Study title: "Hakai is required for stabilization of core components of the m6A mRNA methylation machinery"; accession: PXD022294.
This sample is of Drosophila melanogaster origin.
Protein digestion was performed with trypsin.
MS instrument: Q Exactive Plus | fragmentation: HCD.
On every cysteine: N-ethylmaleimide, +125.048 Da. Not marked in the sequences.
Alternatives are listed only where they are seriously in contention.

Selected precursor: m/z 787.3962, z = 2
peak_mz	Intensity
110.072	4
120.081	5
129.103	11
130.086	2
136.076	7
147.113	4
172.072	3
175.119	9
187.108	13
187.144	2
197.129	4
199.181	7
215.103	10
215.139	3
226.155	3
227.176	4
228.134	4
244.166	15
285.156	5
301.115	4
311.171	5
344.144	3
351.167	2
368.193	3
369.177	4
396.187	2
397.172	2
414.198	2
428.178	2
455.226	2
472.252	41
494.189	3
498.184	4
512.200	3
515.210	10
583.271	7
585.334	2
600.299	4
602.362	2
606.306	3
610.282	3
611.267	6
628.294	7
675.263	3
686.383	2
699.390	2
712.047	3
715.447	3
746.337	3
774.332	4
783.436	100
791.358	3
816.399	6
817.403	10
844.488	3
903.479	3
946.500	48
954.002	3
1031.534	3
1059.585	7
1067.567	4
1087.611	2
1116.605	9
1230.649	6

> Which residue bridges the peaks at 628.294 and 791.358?
A residue mass of 163.063, that of tyrosine (Y), matches the observed gap of 163.064.

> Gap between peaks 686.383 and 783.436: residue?
The separation is 97.053, consistent with proline (P) at residue mass 97.053.

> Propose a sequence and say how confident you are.
DVENGLYPTIPAER
Match confidence: 0.99
Competing matches: -

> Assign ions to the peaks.
immonium Y 136.076
int(NG) 172.072
y1+ 175.119
a2+ 187.108
int(TI-CO) 187.144
int(TI-H2O) 197.129
b2+ 215.103
int(TI) 215.139
int(NGL) 285.156
int(ENG) 301.115
b3+ 344.144
int(ENGL) 414.198
y4-NH3+ 455.226
y4+ 472.252
b5-NH3+ 498.184
b5+ 515.210
y5+ 585.334
a6+ 600.299
b6-H2O+ 610.282
b6-NH3+ 611.267
b6+ 628.294
y6+ 686.383
b7-NH3+ 774.332
y7+ 783.436
b7+ 791.358
y8+ 946.500
y9+ 1059.585
y10+ 1116.605
y11+ 1230.649

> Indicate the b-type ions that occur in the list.
b2, b3, b5, b6 and b7.

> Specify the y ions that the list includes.
y1, y4, y5, y6, y7, y8, y9, y10 and y11.